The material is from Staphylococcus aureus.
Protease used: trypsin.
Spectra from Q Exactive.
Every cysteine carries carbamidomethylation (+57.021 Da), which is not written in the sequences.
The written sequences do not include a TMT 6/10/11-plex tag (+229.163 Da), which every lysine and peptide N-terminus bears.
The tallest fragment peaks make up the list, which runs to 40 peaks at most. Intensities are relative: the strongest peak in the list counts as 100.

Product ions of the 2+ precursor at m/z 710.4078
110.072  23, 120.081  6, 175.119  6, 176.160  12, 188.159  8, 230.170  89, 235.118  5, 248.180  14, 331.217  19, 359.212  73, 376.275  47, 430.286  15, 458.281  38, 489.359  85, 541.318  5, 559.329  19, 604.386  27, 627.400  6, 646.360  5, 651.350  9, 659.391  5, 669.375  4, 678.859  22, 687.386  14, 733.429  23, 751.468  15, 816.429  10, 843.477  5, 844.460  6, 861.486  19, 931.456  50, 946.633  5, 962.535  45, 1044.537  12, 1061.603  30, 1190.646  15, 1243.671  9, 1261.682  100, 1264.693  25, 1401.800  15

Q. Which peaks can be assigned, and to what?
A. 230.170 is tag ion | 331.217 is a1 | 359.212 is b1 | 376.275 is y1 | 430.286 is a2 | 458.281 is b2 | 489.359 is y2 | 541.318 is b3-H2O | 559.329 is b3 | 604.386 is y3 | 659.391 is a4 | 669.375 is b4-H2O | 687.386 is b4 | 733.429 is y4 | 816.429 is b5 | 843.477 is y5-H2O | 844.460 is y5-NH3 | 861.486 is y5 | 931.456 is b6 | 962.535 is y6 | 1044.537 is b7 | 1061.603 is y7

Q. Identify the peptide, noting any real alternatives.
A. EVTQEDLK (prob. 0.99)

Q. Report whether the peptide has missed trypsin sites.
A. No.

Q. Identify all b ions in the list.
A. b1, b2, b3, b4, b5, b6 and b7.